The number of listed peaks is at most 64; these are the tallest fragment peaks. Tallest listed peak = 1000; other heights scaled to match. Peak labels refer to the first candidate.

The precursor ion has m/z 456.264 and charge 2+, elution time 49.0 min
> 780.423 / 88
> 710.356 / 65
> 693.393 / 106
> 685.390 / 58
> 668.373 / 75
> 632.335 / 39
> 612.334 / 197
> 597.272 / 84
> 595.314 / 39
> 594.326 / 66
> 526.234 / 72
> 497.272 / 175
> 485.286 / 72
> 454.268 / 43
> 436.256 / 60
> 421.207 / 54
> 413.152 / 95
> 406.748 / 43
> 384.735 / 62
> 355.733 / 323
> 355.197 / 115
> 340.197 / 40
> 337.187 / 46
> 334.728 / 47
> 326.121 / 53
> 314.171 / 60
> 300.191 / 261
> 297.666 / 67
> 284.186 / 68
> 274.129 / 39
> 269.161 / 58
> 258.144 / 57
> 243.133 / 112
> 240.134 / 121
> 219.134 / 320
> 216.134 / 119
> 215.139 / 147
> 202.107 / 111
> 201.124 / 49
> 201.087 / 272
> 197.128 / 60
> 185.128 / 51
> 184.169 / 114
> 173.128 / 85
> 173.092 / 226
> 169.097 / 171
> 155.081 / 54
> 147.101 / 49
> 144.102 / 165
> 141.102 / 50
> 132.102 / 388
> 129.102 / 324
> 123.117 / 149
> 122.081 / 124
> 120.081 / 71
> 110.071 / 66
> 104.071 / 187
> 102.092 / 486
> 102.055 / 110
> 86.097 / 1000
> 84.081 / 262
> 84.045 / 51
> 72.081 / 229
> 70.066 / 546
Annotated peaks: 70.066 is imm. P, 72.081 is imm. V, 84.045 is imm. E-H2O, 84.081 is imm. K-NH3, 86.097 is imm. L/I, 102.055 is imm. E, 132.102 is y1, 141.102 is int PA-CO, 169.097 is int PA, 197.128 is int PV, 201.124 is y2-H2O, 219.134 is y2, 240.134 is b2-H2O, 258.144 is b2, 297.666 is b6++, 300.191 is y3-H2O, 337.187 is b3-H2O, 355.197 is b3, 436.256 is int PAAPV, 497.272 is b5, 594.326 is b6, 693.393 is b7, 780.423 is b8
ID: KEPAAPVSI
Certainty: 99%
Mods: none | Formula: C41H70N10O13 | Monoisotopic mass: 910.5124 Da | Cleavages seen: 6 of 8 | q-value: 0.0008 | From protein: LIM and SH3 domain protein 1 (LASP1, Q14847) | Protein positions: 187-195 | Organism: Homo sapiens

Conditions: The biological source of the sample is Homo sapiens. Experimental condition: strain: HMy2.C1R transfected with HLA-B*40:02; material: B lymphoblastoid cells; extract: HLA class I-bound peptides (W6/32 immunoaffinity, acid elution). Digestion: none; peptides measured without protease treatment. Acquisition: HCD on Q Exactive.